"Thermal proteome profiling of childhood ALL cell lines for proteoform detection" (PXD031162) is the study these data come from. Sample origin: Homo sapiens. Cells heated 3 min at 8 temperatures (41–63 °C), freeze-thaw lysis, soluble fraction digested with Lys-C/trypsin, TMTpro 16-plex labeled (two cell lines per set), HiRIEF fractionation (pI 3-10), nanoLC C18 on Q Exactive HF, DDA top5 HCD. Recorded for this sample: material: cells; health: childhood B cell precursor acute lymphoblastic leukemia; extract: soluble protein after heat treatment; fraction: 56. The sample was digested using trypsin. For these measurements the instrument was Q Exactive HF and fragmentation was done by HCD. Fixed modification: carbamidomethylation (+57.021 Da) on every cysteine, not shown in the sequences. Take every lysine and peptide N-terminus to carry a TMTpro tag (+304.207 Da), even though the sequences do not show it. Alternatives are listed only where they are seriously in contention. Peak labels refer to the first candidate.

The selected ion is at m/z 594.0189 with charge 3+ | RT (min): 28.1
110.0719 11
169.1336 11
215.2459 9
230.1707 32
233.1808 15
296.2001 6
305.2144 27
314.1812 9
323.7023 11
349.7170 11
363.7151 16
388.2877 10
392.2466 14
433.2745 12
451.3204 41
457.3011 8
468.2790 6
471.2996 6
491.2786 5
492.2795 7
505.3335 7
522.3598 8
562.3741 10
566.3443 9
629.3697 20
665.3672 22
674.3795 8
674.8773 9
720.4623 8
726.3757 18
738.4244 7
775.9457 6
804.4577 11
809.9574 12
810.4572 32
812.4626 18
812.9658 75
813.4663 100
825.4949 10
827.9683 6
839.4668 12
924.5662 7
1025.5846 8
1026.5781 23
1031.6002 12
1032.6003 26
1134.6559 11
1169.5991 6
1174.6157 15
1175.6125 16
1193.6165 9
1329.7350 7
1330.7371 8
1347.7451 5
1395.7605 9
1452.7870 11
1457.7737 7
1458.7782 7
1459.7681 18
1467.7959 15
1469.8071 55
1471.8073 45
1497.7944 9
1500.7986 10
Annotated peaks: 451.3204 y1, 566.3443 y2, 726.3757 y3, 839.4668 y4, 1134.6559 y7, 674.3795 y9^2, 433.2745 b1, 323.7023 b3^2, 471.2996 b6^2, 1329.7350 b9, 665.3672 b9^2, 1330.7371 y9-17, 629.3697 b3-17, 363.7151 b4-17^2, 825.4949 b5-17, 924.5662 b6-17, 296.2001 int PVV, 305.2144 whole tag, 674.8773 y9^2+i
Top candidate: QGRPVVICDK
Estimated confidence: secure, 99%
PTMs: only the fixed ones
Molecular formula: C65[13C]14H136N18[15N]4O21S
Calculated mass: 1779.0322 Da
Bond coverage: 6 of 9
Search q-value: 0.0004
Protein match: Glutamine--fructose-6-phosphate aminotransferase [isomerizing] 1 (GFPT1, Q06210)